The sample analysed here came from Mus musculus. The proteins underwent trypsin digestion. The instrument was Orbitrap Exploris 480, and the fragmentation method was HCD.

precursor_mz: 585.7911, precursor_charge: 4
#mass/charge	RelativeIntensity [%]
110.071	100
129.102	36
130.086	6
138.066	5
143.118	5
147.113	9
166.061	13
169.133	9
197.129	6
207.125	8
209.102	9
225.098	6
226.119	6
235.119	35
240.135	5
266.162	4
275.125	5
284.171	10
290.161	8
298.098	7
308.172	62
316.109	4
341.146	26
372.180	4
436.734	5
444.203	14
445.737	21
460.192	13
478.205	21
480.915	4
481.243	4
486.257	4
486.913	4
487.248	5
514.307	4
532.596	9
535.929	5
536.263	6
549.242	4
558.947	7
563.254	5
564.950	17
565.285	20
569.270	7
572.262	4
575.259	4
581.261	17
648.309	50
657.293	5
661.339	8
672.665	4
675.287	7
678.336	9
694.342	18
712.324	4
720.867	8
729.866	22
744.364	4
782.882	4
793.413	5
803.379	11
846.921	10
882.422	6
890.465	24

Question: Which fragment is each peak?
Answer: {"y1 +K": 147.113, "y2 +H": 284.171, "y3 +C(+57.02)": 444.203, "y4 +H": 581.261, "y5 +I": 694.342, "y6 +V": 793.413, "y7 +P": 890.465, "y7^2+": 445.737, "y11^2+": 661.339, "y12^2+ +H": 729.866, "y12^3+": 486.913, "y13^3+ +H": 532.596, "y14^2+ +P": 846.921, "y14^3+": 564.950, "y17^3+ +PQD": 678.336, "b3 +VAH": 308.172, "b6 +PQD": 648.309, "b8 +PH": 882.422, "y1-H2O": 129.102, "y1-NH3": 130.086, "y2-H2O": 266.162, "y4-H2O": 563.254, "y12-H2O^2+": 720.867, "b3-H2O": 290.161, "a2": 143.118, "int PV-CO": 169.133, "int PV": 197.129, "int HP-CO": 207.125, "int AH": 209.102, "int HS": 225.098, "int PQ": 226.119, "int HP": 235.119, "int HH": 275.125, "int HC(+57.02)": 298.098, "int PQD": 341.146, "int PHH": 372.180, "int HPQD": 478.205, "int PQDPH": 575.259, "int PHHSSE": 675.287, "int PVIHC(+57.02)H": 744.364, "imm(H)": 110.071, "y12^3+ isotope": 487.248, "y14^3+ isotope": 565.285}

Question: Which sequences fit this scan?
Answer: VAHPQDPHHSSEKPVIHC(+57.02)HK (secure, 99%)

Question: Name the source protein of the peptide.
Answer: Actin-binding LIM protein 1 (Ablim1, Q8K4G5), residues 82 to 101.